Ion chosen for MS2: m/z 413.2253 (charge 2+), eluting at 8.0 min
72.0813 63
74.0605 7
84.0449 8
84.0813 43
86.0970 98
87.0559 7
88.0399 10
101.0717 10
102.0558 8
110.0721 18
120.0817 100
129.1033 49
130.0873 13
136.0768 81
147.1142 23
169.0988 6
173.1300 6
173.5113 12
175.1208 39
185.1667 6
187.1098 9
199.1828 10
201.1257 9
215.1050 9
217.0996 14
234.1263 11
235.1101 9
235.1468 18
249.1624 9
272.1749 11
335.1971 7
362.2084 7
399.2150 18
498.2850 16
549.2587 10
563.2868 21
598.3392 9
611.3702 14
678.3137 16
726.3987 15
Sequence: YVVETSK
Match confidence: 0.75
Alternative assignments: none
Ion assignments: immonium Y = 136.0768 | immonium V = 72.0813 | y1-H2O = 129.1033 | immonium K-NH3 = 84.0813 | y1 = 147.1142 | a2 = 235.1468 | y1-NH3 = 130.0873 | immonium E-H2O = 84.0449 | immonium E = 102.0558 | y3 = 335.1971 | b3 = 362.2084 | immonium T = 74.0605

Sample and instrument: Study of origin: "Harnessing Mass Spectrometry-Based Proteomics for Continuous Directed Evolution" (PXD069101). The sample was prepared from Saccharomyces cerevisiae. Enzymatic digestion was performed using trypsin. How were the ions fragmented? By HCD.